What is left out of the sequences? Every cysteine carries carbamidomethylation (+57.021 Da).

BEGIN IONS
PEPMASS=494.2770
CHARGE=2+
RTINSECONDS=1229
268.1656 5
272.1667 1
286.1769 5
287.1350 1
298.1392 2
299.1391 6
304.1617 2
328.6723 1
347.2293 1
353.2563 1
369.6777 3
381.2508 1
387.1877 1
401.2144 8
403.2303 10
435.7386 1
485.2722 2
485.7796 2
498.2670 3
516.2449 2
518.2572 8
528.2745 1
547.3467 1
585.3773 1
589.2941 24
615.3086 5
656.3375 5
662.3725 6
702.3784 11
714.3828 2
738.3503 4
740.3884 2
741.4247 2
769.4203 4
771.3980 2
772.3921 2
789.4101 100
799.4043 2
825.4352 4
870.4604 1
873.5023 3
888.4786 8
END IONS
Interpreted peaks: 304.1617 y2 +ER, 403.2303 y3 +V, 518.2572 y4 +D, 589.2941 y5 +A, 702.3784 y6 +L, 789.4101 y7 +S, 888.4786 y8 +V, 286.1769 b3 +VVS, 287.1350 y2-NH3, 771.3980 y7-H2O, 870.4604 y8-H2O, 435.7386 y8-H2O++, 268.1656 b3-H2O, 381.2508 b4-H2O, 485.2722 parent-H2O++, 387.1877 internal-SLAD
Rank 1: VVSLADVER (confidence 99%)
Modified residues: none
Calculated mass: 986.5397 Da
Share of listed intensity explained: 71%
Bond coverage: 7 of 8
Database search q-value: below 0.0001
Taxon: Myxococcus xanthus
Residues whose order the peaks leave open: E8-R9
Looks chimeric with: EREIQIVVDPER/3 at m/z 494.94, with 401.2144 y3, 516.2449 y4, 528.2745 b4, 615.3086 y5, 656.3375 b5, 714.3828 y6, 769.4203 b6

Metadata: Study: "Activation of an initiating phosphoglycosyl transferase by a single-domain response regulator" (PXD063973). The sample under study is from Myxococcus xanthus DK 1622. Recorded for this sample: strain: DK1622 background; material: cells. The protein sample was treated with trypsin for digestion. Acquisition details: instrument Orbitrap Exploris 480, fragmentation HCD.